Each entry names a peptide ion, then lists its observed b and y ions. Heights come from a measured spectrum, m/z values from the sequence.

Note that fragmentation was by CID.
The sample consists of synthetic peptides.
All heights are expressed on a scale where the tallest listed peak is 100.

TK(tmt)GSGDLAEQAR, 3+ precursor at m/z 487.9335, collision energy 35
{175.1190, 9%} <y1>
{230.1601, 8%} <b2^2>
{246.1561, 10%} <y2>
{258.6708, 2%} <b3^2>
{287.6508, 1%} <y5^2>
{302.1868, 6%} <b4^2>
{330.6975, 7%} <b5^2>
{344.1928, 11%} <y6^2>
{374.2146, 19%} <y3>
{388.2110, 24%} <b6^2>
{401.7063, 4%} <y7^2>
{430.2170, 11%} <y8^2>
{444.7531, 74%} <b7^2>
{459.3128, 30%} <b2>
{473.7331, 23%} <y9^2>
{480.2716, 28%} <b8^2>
{502.2438, 16%} <y10^2>
{503.2572, 79%} <y4>
{516.3343, 7%} <b3>
{544.7929, 11%} <b9^2>
{574.2944, 100%} <y5>
{603.3663, 8%} <b4>
{608.8222, 8%} <b10^2>
{644.3408, 12%} <b11^2>
{660.3878, 4%} <b5>
{687.3784, 16%} <y6>
{775.4147, 7%} <b6>
{802.4053, 8%} <y7>
{859.4268, 8%} <y8>

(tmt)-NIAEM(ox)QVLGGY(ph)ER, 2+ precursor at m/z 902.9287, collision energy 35
{304.1616, 2%} <y2>
{344.2131, 31%} <b1>
{457.2972, 39%} <b2>
{501.2262, 5%} <y8^2>
{528.3343, 39%} <b3>
{547.1912, 5%} <y3>
{604.2126, 21%} <y4>
{639.2653, 2%} <y10^2>
{657.3769, 55%} <b4>
{661.2341, 100%} <y5>
{774.3182, 73%} <y6>
{804.4123, 17%} <b5>
{873.3866, 41%} <y7>
{932.4709, 24%} <b6>
{1001.4452, 3%} <y8>
{1031.5393, 50%} <b7>
{1144.6234, 67%} <b8>
{1148.4806, 36%} <y9>
{1201.6448, 14%} <b9>
{1258.6663, 4%} <b10>
{1277.5232, 10%} <y10>
{1348.5603, 25%} <y11>
{1461.6444, 14%} <y12>
{1501.6959, 4%} <b11>
{1630.7385, 15%} <b12>

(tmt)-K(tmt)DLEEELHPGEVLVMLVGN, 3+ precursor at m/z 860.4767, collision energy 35
{351.7312, 1%} <b2^2>
{601.8371, 2%} <b6^2>
{658.3791, 3%} <b7^2>
{726.9086, 100%} <b8^2>
{803.9457, 1%} <b10^2>
{844.4961, 3%} <y8>
{868.4670, 1%} <b11^2>
{918.0012, 4%} <b12^2>
{974.5432, 5%} <b13^2>
{1024.0774, 20%} <b14^2>
{1089.5977, 20%} <b15^2>
{1146.1396, 15%} <b16^2>
{1195.6740, 1%} <b17^2>

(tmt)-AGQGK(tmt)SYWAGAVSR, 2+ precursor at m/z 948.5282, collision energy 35
{489.2780, 27%} <y5>
{560.3151, 18%} <y6>
{575.8347, 27%} <b7^2>
{677.3774, 18%} <y10^2>
{704.3929, 55%} <b9^2>
{705.8882, 18%} <y11^2>
{732.9036, 18%} <b10^2>
{746.3944, 45%} <y7>
{768.4222, 36%} <b11^2>
{769.9175, 18%} <y12^2>
{798.4282, 36%} <y13^2>
{817.9564, 36%} <b12^2>
{861.4724, 73%} <b13^2>
{900.5667, 100%} <b5>
{909.4577, 73%} <y8>
{987.5988, 27%} <b6>
{996.4897, 36%} <y9>
{1150.6621, 18%} <b7>
{1336.7413, 27%} <b8>
{1407.7786, 27%} <b9>
{1410.7692, 9%} <y11>
{1464.7999, 9%} <b10>
{1535.8370, 9%} <b11>
{1538.8276, 18%} <y12>
{1595.8491, 18%} <y13>
{1721.9375, 36%} <b13>

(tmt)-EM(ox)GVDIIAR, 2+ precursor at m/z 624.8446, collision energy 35
{246.1561, 1%} <y2>
{343.7134, 1%} <y6^2>
{359.2401, 10%} <y3>
{472.3242, 100%} <y4>
{506.2482, 2%} <b2>
{563.2697, 2%} <b3>
{587.3511, 1%} <y5>
{662.3381, 1%} <b4>
{686.4196, 2%} <y6>
{743.4410, 5%} <y7>
{777.3651, 66%} <b5>
{890.4764, 11%} <y8>
{1003.5331, 4%} <b7>
{1074.5703, 9%} <b8>

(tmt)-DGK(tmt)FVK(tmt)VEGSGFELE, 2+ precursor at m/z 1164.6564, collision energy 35
{345.1971, 5%} <b1>
{662.3533, 1%} <y10^2>
{731.4734, 9%} <b7^2>
{738.3304, 2%} <y7>
{759.4765, 6%} <b3>
{795.9948, 42%} <b8^2>
{824.5055, 8%} <b9^2>
{867.3730, 3%} <y8>
{868.0215, 11%} <b10^2>
{896.5322, 12%} <b11^2>
{906.5449, 7%} <b4>
{964.0507, 2%} <y13^2>
{970.0665, 15%} <b12^2>
{992.5614, 100%} <y14^2>
{1005.6133, 12%} <b5>
{1034.5878, 53%} <b13^2>
{1091.1298, 66%} <b14^2>
{1323.6993, 11%} <y10>
{1362.8712, 7%} <b6>
{1422.7678, 4%} <y11>
{1461.9397, 7%} <b7>
{1569.8362, 4%} <y12>
{1590.9823, 6%} <b8>
{1984.1156, 10%} <y14>

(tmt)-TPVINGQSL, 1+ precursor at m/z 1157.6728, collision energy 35
{331.2179, 8%} <b1>
{518.2569, 3%} <y5>
{527.3391, 43%} <b3>
{631.3409, 7%} <y6>
{640.4232, 58%} <b4>
{754.4661, 53%} <b5>
{811.4875, 27%} <b6>
{827.4622, 98%} <y8>
{939.5461, 100%} <b7>
{1026.5781, 63%} <b8>

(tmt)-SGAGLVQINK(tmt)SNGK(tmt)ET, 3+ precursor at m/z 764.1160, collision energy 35
{317.2022, 2%} <b1>
{374.2237, 2%} <b2>
{445.2608, 4%} <b3>
{502.2823, 6%} <b4>
{606.3660, 3%} <y3>
{611.3638, 8%} <y7^2>
{615.3663, 14%} <b5>
{663.3875, 17%} <y4>
{668.3853, 13%} <y8^2>
{713.9427, 19%} <b10^2>
{714.4348, 39%} <b6>
{724.9273, 100%} <y9^2>
{757.4587, 3%} <b11^2>
{777.4304, 5%} <y5>
{788.9566, 9%} <y10^2>
{814.4802, 23%} <b12^2>
{838.4908, 11%} <y11^2>
{842.4933, 13%} <b7>
{864.4624, 11%} <y6>
{895.0328, 5%} <y12^2>
{923.5436, 11%} <y13^2>
{955.5774, 7%} <b8>
{959.0621, 4%} <y14^2>
{987.5728, 10%} <y15^2>
{1021.6199, 3%} <b14^2>
{1069.6204, 11%} <b9>
{1086.1412, 4%} <b15^2>
{1221.7203, 2%} <y7>
{1335.7633, 3%} <y8>
{1448.8473, 2%} <y9>

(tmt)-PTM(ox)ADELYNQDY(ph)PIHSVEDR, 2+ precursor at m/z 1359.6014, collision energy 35
{419.1885, 1%} <y3>
{428.2707, 2%} <b2>
{518.2569, 1%} <y4>
{575.3060, 1%} <b3>
{605.2889, 5%} <y5>
{646.3431, 2%} <b4>
{742.3478, 3%} <y6>
{761.3701, 27%} <b5>
{890.4127, 6%} <b6>
{914.8987, 1%} <y14^2>
{952.4847, 20%} <y8>
{1003.4968, 8%} <b7>
{1036.9335, 1%} <y16^2>
{1057.4606, 2%} <b15^2>
{1072.4520, 2%} <y17^2>
{1100.9766, 5%} <b16^2>
{1145.9697, 2%} <y18^2>
{1166.5601, 7%} <b8>
{1195.5143, 36%} <y9>
{1196.4935, 42%} <y19^2>
{1215.0321, 5%} <b18^2>
{1272.5457, 11%} <b19^2>
{1280.6030, 100%} <b9>
{1408.6616, 5%} <b10>
{1438.5999, 2%} <y11>
{1523.6886, 25%} <b11>
{1552.6428, 4%} <y12>
{1715.7061, 4%} <y13>
{1766.7181, 3%} <b12>
{1828.7902, 1%} <y14>
{1863.7710, 1%} <b13>
{1957.8328, 3%} <y15>
{1976.8550, 1%} <b14>

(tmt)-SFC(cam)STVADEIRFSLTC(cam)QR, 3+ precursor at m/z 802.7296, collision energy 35
{303.1775, 3%} <y2>
{317.2022, 3%} <b1>
{463.2082, 6%} <y3>
{464.2707, 13%} <b2>
{534.2744, 3%} <y8^2>
{564.2559, 12%} <y4>
{590.8164, 100%} <y9^2>
{624.3013, 7%} <b3>
{655.3377, 91%} <y10^2>
{677.3399, 10%} <y5>
{711.3333, 12%} <b4>
{712.8512, 9%} <y11^2>
{748.3743, 31%} <b11^2>
{764.3719, 22%} <y6>
{812.3810, 15%} <b5>
{821.9084, 4%} <b12^2>
{848.4278, 6%} <y14^2>
{865.4245, 12%} <b13^2>
{891.9438, 6%} <y15^2>
{911.4404, 40%} <y7>
{921.9665, 15%} <b14^2>
{971.9591, 7%} <y16^2>
{972.4904, 29%} <b15^2>
{982.4865, 12%} <b7>
{1045.4933, 22%} <y17^2>
{1052.5057, 10%} <b16^2>
{1067.5415, 4%} <y8>
{1097.5134, 49%} <b8>
{1116.5349, 43%} <b17^2>
{1180.6255, 9%} <y9>
{1226.5560, 26%} <b9>
{1309.6681, 1%} <y10>
{1339.6401, 3%} <b10>

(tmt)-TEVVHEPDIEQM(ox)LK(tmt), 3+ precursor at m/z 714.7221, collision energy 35
{376.2757, 46%} <y1>
{398.2318, 44%} <b5^2>
{460.2605, 10%} <b2>
{462.7531, 63%} <b6^2>
{489.3598, 46%} <y2>
{503.7939, 2%} <y6^2>
{511.2794, 10%} <b7^2>
{559.3289, 27%} <b3>
{568.7929, 54%} <b8^2>
{609.8337, 93%} <y8^2>
{625.3349, 39%} <b9^2>
{636.3952, 34%} <y3>
{658.3973, 71%} <b4>
{674.3550, 5%} <y9^2>
{689.8562, 71%} <b10^2>
{742.8845, 10%} <y10^2>
{753.8855, 66%} <b11^2>
{764.4538, 37%} <y4>
{795.4562, 66%} <b5>
{827.4032, 46%} <b12^2>
{841.9529, 5%} <y12^2>
{883.9453, 27%} <b13^2>
{893.4964, 39%} <y5>
{924.4988, 100%} <b6>
{1006.5804, 17%} <y6>
{1121.6074, 2%} <y7>
{1136.5785, 5%} <b8>
{1218.6602, 34%} <y8>
{1249.6626, 2%} <b9>
{1347.7028, 2%} <y9>
{1378.7052, 5%} <b10>

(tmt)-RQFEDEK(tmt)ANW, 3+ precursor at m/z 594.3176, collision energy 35
{205.0972, 3%} <y1>
{257.6686, 3%} <b2^2>
{319.1401, 3%} <y2>
{331.2028, 3%} <b3^2>
{386.2713, 3%} <b1>
{395.7241, 18%} <b4^2>
{453.2375, 100%} <b5^2>
{514.3299, 5%} <b2>
{517.7589, 18%} <b6^2>
{560.7772, 5%} <y7^2>
{696.3878, 13%} <b7^2>
{731.9064, 15%} <b8^2>
{747.4351, 10%} <y4>
{788.9279, 21%} <b9^2>
{790.4409, 5%} <b4>
{876.4777, 28%} <y5>
{905.4678, 8%} <b5>
{991.5046, 5%} <y6>
{1034.5105, 3%} <b6>